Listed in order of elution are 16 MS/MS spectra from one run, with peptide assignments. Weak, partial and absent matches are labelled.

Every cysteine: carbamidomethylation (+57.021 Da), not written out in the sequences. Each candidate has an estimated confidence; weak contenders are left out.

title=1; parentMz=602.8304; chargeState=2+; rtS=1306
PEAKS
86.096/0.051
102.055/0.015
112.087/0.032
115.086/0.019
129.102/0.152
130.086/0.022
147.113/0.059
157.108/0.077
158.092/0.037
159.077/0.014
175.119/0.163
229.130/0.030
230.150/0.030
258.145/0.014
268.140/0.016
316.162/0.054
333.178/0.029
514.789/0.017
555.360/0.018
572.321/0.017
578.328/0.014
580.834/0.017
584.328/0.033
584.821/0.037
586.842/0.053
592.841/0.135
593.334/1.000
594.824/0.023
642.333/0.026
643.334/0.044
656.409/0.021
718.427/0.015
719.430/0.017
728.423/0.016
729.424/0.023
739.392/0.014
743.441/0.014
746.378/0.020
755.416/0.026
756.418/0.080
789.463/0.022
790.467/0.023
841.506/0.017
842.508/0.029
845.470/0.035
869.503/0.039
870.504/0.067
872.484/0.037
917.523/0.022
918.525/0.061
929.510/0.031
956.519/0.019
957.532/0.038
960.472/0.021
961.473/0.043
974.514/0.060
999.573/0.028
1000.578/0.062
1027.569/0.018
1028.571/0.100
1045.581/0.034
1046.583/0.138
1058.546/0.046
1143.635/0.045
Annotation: 86.096: L/I immonium; 102.055: E immonium; 112.087: R-NH3 immonium; 129.102: y1-H2O+; 130.086: y1-NH3+; 147.113: y1+; 258.145: y2-H2O+; 333.178: y3+; 555.360: b5+; 656.409: b6+; 743.441: b7+; 872.484: b8+; 929.510: b9+; 1058.546: b10+
Sequence: RATILTSEGEK - 0.90
Modified residues: none | Matched intensity: 15% | Bond coverage: 6 of 10 | Precursor neutral mass: 1203.646 Da

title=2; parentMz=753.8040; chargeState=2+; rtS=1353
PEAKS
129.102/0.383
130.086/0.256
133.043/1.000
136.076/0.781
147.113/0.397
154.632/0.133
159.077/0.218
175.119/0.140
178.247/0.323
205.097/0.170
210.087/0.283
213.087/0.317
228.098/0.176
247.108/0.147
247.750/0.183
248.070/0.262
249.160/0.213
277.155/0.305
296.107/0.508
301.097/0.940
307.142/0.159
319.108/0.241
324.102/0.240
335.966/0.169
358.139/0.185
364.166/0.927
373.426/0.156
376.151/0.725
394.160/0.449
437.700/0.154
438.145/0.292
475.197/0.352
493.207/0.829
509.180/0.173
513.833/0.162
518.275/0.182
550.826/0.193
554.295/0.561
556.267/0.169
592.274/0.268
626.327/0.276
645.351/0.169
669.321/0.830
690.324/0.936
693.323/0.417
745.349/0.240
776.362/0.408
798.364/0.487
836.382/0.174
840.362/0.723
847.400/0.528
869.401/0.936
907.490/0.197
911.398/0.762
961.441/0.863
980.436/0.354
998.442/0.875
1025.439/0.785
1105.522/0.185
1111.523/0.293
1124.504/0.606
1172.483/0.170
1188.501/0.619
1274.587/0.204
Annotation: 129.102: y1-H2O+; 130.086: y1-NH3+; 133.043: C(cam) immonium; 136.076: Y immonium; 147.113: y1+; 159.077: b2+; 301.097: b3-H2O+; 307.142: y2+; 319.108: b3+; 364.166: y3+; 438.145: int(CYN); 475.197: y4-H2O+; 493.207: y4+; 509.180: int(CYNA); 592.274: y5+; 693.323: y6+; 776.362: y7-CH4SO+; 840.362: y7+; 847.400: y8-CH4SO+; 911.398: y8+; 961.441: y9-CH4SO+; 1025.439: y9+; 1124.504: y10-CH4SO+; 1188.501: y10+
Sequence: ASCYNAM(ox)TVEGCK - 0.99
Modified residues: oxidation on M7 | Matched intensity: 50% | Bond coverage: 11 of 12 | Precursor neutral mass: 1505.593 Da

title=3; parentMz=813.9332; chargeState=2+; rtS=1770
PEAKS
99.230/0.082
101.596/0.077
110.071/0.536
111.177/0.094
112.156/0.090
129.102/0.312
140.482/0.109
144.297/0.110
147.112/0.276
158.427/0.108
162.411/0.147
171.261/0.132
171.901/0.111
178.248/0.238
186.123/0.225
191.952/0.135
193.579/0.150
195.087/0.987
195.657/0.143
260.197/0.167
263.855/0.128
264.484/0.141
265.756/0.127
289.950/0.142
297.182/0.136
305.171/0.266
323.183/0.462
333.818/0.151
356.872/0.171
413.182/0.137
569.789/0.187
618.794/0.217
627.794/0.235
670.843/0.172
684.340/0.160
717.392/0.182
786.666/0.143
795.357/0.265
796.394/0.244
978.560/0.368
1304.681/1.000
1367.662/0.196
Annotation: 110.071: H immonium; 129.102: y1-H2O+; 147.112: y1+; 186.123: int(GK); 195.087: b2+; 260.197: y2+; 305.171: b3-H2O+; 323.183: b3+; 618.794: b12-H2O++; 627.794: b12++; 684.340: b13++; 978.560: y9+; 1304.681: y12+; 1367.662: b13+
Sequence: HGKPNDTFGVSNLIK - 0.90
Modified residues: none | Matched intensity: 57% | Bond coverage: 6 of 14 | Precursor neutral mass: 1625.852 Da

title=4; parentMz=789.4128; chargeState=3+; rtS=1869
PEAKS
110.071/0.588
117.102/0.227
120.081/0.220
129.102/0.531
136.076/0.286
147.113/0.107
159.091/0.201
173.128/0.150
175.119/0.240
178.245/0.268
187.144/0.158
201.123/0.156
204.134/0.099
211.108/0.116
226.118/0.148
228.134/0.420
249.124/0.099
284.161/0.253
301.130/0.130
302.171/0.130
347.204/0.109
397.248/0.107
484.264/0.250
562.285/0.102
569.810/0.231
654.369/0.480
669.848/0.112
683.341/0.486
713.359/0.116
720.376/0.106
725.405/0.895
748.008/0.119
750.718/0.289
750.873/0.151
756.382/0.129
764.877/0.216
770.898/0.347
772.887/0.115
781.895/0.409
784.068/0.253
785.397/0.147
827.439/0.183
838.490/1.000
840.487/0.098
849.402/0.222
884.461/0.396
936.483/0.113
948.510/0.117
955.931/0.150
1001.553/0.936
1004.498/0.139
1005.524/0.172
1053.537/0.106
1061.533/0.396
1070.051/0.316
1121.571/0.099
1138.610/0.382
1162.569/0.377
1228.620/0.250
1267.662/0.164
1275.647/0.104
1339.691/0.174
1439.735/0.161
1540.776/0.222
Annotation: 110.071: H immonium; 136.076: Y immonium; 175.119: y1+; 211.108: b2-NH3+; 228.134: b2+; 301.130: int(HY); 347.204: y3+; 484.264: y4+; 569.810: y10++; 654.369: y6+; 669.848: y12++; 683.341: b12++; 713.359: b6+; 720.376: y13++; 725.405: y7+; 764.877: b13++; 770.898: y14++; 827.439: y15++; 838.490: y8+; 884.461: y16++; 948.510: y17++; 1001.553: y9+; 1005.524: y18++; 1061.533: y19-NH3++; 1070.051: y19++; 1138.610: y10+; 1228.620: b11+; 1267.662: y11+; 1439.735: y13+; 1540.776: y14+
Sequence: VQENKNITTAEHYLAGIHATR - 0.99
Modified residues: none | Matched intensity: 61% | Bond coverage: 17 of 20 | Precursor neutral mass: 2365.217 Da
Probable second peptide in the scan: SLTITGGGTLNAESQK [z=2] - 147.113: y1+; 201.123: b2+; 302.171: b3+; 562.285: y5+; 1004.498: y10+; 1162.569: y12+; 1275.647: y13+

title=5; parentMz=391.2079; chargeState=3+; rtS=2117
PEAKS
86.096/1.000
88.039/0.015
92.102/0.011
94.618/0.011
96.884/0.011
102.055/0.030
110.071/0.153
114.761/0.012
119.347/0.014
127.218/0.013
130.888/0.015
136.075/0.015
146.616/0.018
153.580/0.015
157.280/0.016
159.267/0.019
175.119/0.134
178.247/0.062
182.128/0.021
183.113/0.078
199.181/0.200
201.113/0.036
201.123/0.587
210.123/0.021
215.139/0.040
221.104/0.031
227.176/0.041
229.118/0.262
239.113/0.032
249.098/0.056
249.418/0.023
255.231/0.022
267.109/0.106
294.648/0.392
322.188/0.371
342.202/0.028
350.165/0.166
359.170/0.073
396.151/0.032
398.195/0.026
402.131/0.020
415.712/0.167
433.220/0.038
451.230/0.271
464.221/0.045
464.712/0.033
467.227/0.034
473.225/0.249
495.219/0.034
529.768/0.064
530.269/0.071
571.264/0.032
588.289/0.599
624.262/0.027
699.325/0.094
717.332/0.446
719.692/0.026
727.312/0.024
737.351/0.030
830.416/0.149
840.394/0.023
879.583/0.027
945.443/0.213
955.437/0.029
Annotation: 86.096: L/I immonium; 88.039: D immonium; 102.055: E immonium; 110.071: H immonium; 175.119: y1+; 199.181: a2+; 201.123: int(LD-CO); 227.176: b2+; 229.118: int(LD); 239.113: int(EH-CO); 249.098: int(EH-H2O); 267.109: int(EH); 294.648: y4++; 322.188: y2+; 342.202: b3+; 350.165: y5-H2O++; 359.170: y5++; 396.151: int(EHE); 415.712: y6++; 433.220: y3-H2O+; 451.230: y3+; 464.221: y7-H2O++; 464.712: y7-NH3++; 473.225: y7++; 495.219: int(DLEH); 529.768: y8++; 530.269: y8++ iso1; 571.264: y4-NH3+; 588.289: y4+; 699.325: y5-H2O+; 717.332: y5+; 830.416: y6+; 945.443: y7+
Sequence: ILDLEHEFR - 0.99
Modified residues: none | Matched intensity: 89% | Bond coverage: 8 of 8 | Precursor neutral mass: 1170.602 Da

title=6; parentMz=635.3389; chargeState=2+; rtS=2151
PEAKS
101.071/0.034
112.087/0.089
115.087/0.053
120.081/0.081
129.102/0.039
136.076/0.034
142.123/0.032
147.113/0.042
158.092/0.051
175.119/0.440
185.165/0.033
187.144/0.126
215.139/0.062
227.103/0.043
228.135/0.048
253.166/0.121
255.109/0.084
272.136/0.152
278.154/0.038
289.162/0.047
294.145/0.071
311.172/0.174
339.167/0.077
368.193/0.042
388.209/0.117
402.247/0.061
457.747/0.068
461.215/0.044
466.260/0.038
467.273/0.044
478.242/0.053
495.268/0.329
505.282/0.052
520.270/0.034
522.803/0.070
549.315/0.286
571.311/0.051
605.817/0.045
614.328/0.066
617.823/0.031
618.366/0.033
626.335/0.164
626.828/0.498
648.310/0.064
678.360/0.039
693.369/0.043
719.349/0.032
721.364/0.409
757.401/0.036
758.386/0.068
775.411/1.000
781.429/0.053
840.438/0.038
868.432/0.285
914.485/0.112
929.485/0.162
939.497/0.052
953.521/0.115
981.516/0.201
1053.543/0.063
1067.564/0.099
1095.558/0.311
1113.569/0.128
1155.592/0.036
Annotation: 101.071: Q immonium; 112.087: R-NH3 immonium; 120.081: F immonium; 158.092: y1-NH3+; 175.119: y1+; 227.103: int(PE); 228.135: int(NI); 272.136: y2-NH3+; 289.162: y2+; 311.172: a3+; 339.167: b3+; 388.209: y6++; 402.247: y3+; 457.747: y7-NH3++; 466.260: y7++; 467.273: a4+; 478.242: b4-NH3+; 495.268: b4+; 522.803: y8++; 549.315: y4+; 571.311: y9-NH3++; 626.335: precursor-H2O++; 626.828: precursor-NH3++; 678.360: y5+; 693.369: a6+; 721.364: b6+; 757.401: y6-H2O+; 758.386: y6-NH3+; 775.411: y6+; 840.438: a7+; 868.432: b7+; 914.485: y7-NH3+; 953.521: a8+; 981.516: b8+; 1067.564: a9+; 1095.558: b9+
Sequence: (pyro)-QNIRPEFLNR - 0.99
Modified residues: cyclisation to pyroglutamate on the N-terminus | Matched intensity: 78% | Bond coverage: 8 of 9 | Precursor neutral mass: 1268.663 Da

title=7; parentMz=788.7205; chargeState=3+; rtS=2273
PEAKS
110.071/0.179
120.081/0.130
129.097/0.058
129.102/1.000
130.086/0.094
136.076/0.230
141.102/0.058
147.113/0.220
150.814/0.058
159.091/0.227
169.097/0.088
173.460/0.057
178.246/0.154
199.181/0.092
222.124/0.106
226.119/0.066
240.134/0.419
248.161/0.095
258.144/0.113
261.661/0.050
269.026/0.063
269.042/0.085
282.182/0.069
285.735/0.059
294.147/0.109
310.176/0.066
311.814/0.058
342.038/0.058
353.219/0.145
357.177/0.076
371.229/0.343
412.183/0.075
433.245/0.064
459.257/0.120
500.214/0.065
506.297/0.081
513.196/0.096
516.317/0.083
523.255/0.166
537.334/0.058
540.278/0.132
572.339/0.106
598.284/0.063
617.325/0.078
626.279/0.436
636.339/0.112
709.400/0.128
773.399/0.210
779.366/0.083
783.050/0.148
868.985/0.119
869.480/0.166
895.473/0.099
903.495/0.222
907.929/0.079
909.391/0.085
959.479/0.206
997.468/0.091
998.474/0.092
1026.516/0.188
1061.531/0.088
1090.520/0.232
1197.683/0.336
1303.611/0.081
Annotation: 110.071: H immonium; 129.102: y1-H2O+; 130.086: y1-NH3+; 136.076: Y immonium; 147.113: y1+; 159.091: W immonium; 240.134: b2-H2O+; 258.144: b2+; 294.147: y2+; 353.219: b3-H2O+; 371.229: b3+; 459.257: y5-CH4SO+; 523.255: y5+; 572.339: y6-CH4SO+; 636.339: y6+; 709.400: y7-CH4SO+; 773.399: y7+; 783.050: precursor-NH3+++; 895.473: y8-CH4SO+; 959.479: y8+; 997.468: y17++; 1026.516: y9-CH4SO+; 1061.531: b9+; 1090.520: y9+
Sequence: EKLYQADVNNVMWHLGTAM(ox)K - 0.99
Modified residues: oxidation on M19 | Matched intensity: 55% | Bond coverage: 10 of 19 | Precursor neutral mass: 2363.140 Da

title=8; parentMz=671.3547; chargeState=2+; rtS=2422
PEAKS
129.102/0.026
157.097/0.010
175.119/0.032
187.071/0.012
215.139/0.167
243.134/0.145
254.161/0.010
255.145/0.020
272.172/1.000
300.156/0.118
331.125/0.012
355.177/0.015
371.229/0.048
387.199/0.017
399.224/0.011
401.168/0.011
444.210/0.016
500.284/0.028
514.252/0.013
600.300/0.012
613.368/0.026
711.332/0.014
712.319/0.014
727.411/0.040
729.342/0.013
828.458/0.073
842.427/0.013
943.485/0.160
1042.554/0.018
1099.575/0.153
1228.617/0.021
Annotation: 129.102: int(GV-CO); 157.097: int(GV); 175.119: y1+; 187.071: int(EG); 215.139: a2+; 243.134: b2+; 254.161: y2-H2O+; 255.145: y2-NH3+; 272.172: y2+; 300.156: b3+; 331.125: int(DTN); 371.229: a4+; 387.199: y3+; 399.224: b4+; 401.168: int(EGVD); 444.210: int(DTNI); 500.284: y4+; 514.252: b5+; 613.368: y5+; 711.332: b7-H2O+; 712.319: b7-NH3+; 727.411: y6+; 729.342: b7+; 828.458: y7+; 842.427: b8+; 943.485: y8+; 1042.554: y9+; 1099.575: y10+; 1228.617: y11+
Sequence: LEGVDTNILDPR - 0.99
Modified residues: none | Matched intensity: 99% | Bond coverage: 11 of 11 | Precursor neutral mass: 1340.695 Da

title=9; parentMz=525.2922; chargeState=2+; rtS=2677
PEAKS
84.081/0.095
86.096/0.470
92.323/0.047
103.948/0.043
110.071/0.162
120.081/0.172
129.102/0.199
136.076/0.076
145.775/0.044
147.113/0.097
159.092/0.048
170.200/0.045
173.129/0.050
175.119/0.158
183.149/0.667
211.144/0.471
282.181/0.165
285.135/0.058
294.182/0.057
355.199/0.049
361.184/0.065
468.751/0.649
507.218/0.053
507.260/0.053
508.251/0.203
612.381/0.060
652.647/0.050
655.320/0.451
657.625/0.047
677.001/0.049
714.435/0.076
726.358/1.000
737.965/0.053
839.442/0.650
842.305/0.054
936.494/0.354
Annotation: 86.096: L/I immonium; 120.081: F immonium; 175.119: y1+; 183.149: a2+; 211.144: b2+; 282.181: int(PLA); 361.184: y3+; 468.751: y8++; 508.251: y4+; 655.320: y5+; 726.358: y6+; 839.442: y7+; 936.494: y8+
Sequence: LPLAFFGER - 0.99
Modified residues: none | Matched intensity: 78% | Bond coverage: 7 of 8 | Precursor neutral mass: 1048.570 Da

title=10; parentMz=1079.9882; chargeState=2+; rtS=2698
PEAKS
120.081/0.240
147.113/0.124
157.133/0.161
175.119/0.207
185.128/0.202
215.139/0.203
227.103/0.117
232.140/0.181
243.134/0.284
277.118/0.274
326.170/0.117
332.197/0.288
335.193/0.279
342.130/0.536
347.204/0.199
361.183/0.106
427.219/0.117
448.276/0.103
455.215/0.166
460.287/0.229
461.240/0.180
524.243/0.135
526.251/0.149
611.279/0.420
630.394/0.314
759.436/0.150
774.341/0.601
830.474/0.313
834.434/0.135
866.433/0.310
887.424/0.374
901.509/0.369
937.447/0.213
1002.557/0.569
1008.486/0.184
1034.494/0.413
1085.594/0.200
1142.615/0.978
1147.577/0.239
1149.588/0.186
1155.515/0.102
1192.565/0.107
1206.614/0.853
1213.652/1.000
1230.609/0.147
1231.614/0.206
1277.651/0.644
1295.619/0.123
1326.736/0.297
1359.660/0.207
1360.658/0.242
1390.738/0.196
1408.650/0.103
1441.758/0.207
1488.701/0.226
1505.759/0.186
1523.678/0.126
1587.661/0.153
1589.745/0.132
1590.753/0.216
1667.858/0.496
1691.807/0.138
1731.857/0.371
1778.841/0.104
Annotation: 120.081: F immonium; 175.119: y1+; 232.140: y2+; 361.183: y3+; 524.243: y4+; 611.279: y5+; 774.341: y6+; 887.424: y7+; 1034.494: y8+; 1147.577: y9+; 1230.609: y10-CH4SO+; 1231.614: y10-CH4SO+ iso1; 1359.660: y11-CH4SO+; 1360.658: y11-CH4SO+ iso1; 1488.701: y12-CH4SO+; 1589.745: y13-CH4SO+; 1590.753: y13-CH4SO+ iso1
Sequence: IGM(ox)STTEEM(ox)LFIYSYEGR - 0.99
Modified residues: oxidation on M3 and oxidation on M9 | Matched intensity: 25% | Bond coverage: 9 of 17 | Precursor neutral mass: 2157.962 Da

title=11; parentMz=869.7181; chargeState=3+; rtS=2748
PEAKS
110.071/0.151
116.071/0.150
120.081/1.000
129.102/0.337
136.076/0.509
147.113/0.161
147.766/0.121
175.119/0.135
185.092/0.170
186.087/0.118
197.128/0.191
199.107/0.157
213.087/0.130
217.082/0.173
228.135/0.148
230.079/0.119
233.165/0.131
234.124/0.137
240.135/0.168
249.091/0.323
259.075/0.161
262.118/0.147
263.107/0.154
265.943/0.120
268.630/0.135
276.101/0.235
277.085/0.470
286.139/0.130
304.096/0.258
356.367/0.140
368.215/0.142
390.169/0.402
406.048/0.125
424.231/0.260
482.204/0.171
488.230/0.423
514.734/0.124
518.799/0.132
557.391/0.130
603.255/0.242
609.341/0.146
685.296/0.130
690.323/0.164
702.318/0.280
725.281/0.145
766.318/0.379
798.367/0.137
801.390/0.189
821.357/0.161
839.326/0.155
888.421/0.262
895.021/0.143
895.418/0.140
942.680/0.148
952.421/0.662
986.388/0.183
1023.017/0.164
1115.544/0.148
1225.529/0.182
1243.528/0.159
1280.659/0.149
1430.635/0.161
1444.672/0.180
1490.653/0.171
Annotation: 110.071: H immonium; 120.081: F immonium; 129.102: y1-H2O+; 136.076: Y immonium; 147.113: y1+; 213.087: b2-CH4SO+; 249.091: a2+; 259.075: b2-H2O+; 277.085: b2+; 286.139: int(LDG); 390.169: b3+; 482.204: int(GYNF); 690.323: y12++; 725.281: b6+; 839.326: b7+; 986.388: b8+; 1444.672: y13-CH4SO+; 1490.653: y13-H2O+
Sequence: M(ox)ELDGYNFIEGENLSVYDHM(ox)AK - 0.45; alternatively M(ox)EIDGYNFIEGENLSVYDHM(ox)AK - 0.45
Precursor neutral mass: 2606.132 Da

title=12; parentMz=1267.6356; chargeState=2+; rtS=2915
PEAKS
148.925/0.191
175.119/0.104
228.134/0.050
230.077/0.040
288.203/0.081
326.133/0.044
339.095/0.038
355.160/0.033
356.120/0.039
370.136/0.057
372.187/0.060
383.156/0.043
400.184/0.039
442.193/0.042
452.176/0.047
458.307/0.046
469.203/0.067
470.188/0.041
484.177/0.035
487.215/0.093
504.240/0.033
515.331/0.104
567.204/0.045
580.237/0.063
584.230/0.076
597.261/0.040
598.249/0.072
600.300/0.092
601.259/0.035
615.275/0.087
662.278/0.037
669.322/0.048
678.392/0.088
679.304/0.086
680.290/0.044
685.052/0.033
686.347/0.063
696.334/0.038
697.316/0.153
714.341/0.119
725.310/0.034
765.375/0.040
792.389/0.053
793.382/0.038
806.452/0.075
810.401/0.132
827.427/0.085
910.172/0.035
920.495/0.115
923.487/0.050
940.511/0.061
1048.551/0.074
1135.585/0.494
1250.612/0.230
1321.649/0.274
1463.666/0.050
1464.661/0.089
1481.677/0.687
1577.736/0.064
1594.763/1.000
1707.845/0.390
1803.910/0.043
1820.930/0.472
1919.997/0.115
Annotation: 175.119: y1+; 228.134: b2+; 230.077: int(ND); 288.203: y2+; 326.133: b3-NH3+; 372.187: a4+; 383.156: b4-NH3+; 400.184: b4+; 458.307: y4+; 469.203: b5-H2O+; 470.188: b5-NH3+; 487.215: b5+; 515.331: y5+; 597.261: b6-H2O+; 598.249: b6-NH3+; 615.275: b6+; 678.392: y6+; 686.347: a7+; 696.334: b7-H2O+; 697.316: b7-NH3+; 714.341: b7+; 806.452: y7+; 810.401: b8-NH3+; 827.427: b8+; 920.495: y8+; 923.487: b9-NH3+; 940.511: b9+; 1048.551: y9+; 1135.585: y10+; 1250.612: y11+; 1321.649: y12+; 1463.666: y13-H2O+; 1464.661: y13-NH3+; 1481.677: y13+; 1577.736: y14-NH3+; 1594.763: y14+; 1707.845: y15+; 1803.910: y16-NH3+; 1820.930: y16+; 1919.997: y17+
Sequence: LNDGSQVLILCADSQNQYGGILR - 0.98
Modified residues: only the fixed ones | Matched intensity: 82% | Bond coverage: 19 of 22 | Precursor neutral mass: 2533.257 Da

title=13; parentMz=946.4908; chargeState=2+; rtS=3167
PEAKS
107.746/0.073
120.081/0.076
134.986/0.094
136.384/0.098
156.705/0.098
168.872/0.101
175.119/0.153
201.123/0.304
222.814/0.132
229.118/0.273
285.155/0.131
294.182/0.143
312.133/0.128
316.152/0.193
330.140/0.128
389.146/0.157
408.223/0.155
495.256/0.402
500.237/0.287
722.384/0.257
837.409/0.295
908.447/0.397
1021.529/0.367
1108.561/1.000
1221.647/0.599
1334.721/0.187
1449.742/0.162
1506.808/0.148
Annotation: 120.081: F immonium; 201.123: a2+; 229.118: b2+; 285.155: int(GNL); 294.182: y2+; 316.152: b3+; 330.140: int(SAGN); 408.223: y3+; 495.256: y4+; 722.384: y6+; 837.409: y7+; 908.447: y8+; 1021.529: y9+; 1108.561: y10+; 1221.647: y11+; 1334.721: y12+
Sequence: VESAGNLLSIADNLSNFK - 0.50; alternatively VESAGNLLSLADNLSNFK - 0.50
Precursor neutral mass: 1890.967 Da

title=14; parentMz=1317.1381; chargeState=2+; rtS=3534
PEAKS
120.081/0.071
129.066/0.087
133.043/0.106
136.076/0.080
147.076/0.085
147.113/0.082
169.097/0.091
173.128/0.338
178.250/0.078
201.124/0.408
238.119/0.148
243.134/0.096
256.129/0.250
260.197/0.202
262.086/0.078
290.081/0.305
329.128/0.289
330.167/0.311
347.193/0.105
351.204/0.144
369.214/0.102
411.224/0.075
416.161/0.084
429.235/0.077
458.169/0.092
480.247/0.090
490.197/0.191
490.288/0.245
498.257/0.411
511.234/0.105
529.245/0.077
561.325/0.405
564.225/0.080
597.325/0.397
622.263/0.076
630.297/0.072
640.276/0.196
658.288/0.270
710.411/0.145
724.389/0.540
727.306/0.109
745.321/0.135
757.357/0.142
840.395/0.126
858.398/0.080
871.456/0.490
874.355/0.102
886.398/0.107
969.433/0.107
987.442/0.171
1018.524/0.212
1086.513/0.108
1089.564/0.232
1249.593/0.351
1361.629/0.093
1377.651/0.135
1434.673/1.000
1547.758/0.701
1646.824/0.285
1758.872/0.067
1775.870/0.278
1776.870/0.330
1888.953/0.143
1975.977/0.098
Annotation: 120.081: F immonium; 133.043: C(cam) immonium; 136.076: Y immonium; 147.113: y1+; 169.097: int(PA); 173.128: a2+; 201.124: b2+; 238.119: int(PAS-H2O); 243.134: int(IE); 256.129: int(PAS); 260.197: y2+; 262.086: int(EC-CO); 290.081: int(EC); 329.128: int(CPA); 330.167: b3+; 369.214: int(PASL); 416.161: int(CPAS); 429.235: int(SLEV); 458.169: int(ECPA); 490.197: b4+; 490.288: y4+; 498.257: int(PASLE); 529.245: int(AFFY); 561.325: y5+; 597.325: int(PASLEV); 640.276: b6-H2O+; 658.288: b6+; 724.389: y6+; 727.306: b7-H2O+; 745.321: b7+; 840.395: b8-H2O+; 858.398: b8+; 871.456: y7+; 969.433: b9-H2O+; 987.442: b9+; 1018.524: y8+; 1086.513: b10+; 1089.564: y9+; 1249.593: y10+; 1377.651: y11+; 1434.673: y12+; 1547.758: y13+; 1646.824: y14+; 1775.870: y15+; 1776.870: y15+ iso1; 1888.953: y16+; 1975.977: y17+
Sequence: SIECPASLEVIGQCAFFYATELK - 0.99
Modified residues: only the fixed ones | Matched intensity: 87% | Bond coverage: 19 of 22 | Precursor neutral mass: 2632.262 Da

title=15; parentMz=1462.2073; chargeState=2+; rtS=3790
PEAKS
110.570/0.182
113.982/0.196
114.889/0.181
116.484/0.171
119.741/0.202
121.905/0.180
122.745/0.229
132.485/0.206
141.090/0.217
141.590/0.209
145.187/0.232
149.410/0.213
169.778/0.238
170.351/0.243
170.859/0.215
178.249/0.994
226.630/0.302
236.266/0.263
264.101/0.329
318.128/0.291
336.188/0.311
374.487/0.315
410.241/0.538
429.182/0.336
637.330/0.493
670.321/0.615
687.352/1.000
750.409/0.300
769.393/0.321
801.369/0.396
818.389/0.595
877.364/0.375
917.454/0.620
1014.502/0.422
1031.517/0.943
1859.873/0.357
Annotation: 264.101: y2+; 410.241: int(PVVN); 670.321: b7-NH3+; 687.352: b7+; 801.369: b8-NH3+; 818.389: b8+; 917.454: b9+; 1014.502: y10-NH3+; 1031.517: y10+
Sequence: AAMVSNLMVVLCSESATQPVVNSGTLNM - 0.60; alternatively something else - 0.40
Precursor neutral mass: 2922.400 Da

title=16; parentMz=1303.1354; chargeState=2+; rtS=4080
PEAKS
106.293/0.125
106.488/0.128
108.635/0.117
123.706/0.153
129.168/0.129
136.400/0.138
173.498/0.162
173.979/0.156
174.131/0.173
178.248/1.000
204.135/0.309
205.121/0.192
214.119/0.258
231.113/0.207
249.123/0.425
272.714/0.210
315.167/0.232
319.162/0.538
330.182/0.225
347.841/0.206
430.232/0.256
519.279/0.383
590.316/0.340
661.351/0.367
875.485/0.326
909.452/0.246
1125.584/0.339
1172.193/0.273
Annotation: 204.135: y2+; 214.119: int(VN); 231.113: b2-H2O+; 249.123: b2+; 315.167: int(TVN); 319.162: y3+; 330.182: b3-H2O+; 519.279: y5+; 590.316: y6+; 661.351: y7+; 875.485: y9+; 909.452: b8+; 1125.584: y11+
Sequence: FTVNVSNFGTADINSYTLAASIDGK - 0.90
Modified residues: none | Matched intensity: 55% | Bond coverage: 9 of 24 | Precursor neutral mass: 2604.256 Da

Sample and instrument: Biological source: Prevotella intermedia ATCC 25611 = DSM 20706. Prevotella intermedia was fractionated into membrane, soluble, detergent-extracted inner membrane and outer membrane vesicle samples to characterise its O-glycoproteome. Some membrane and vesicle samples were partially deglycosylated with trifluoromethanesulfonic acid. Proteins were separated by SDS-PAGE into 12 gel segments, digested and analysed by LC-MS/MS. Digestion protease: trypsin. MS used: Orbitrap Fusion Lumos.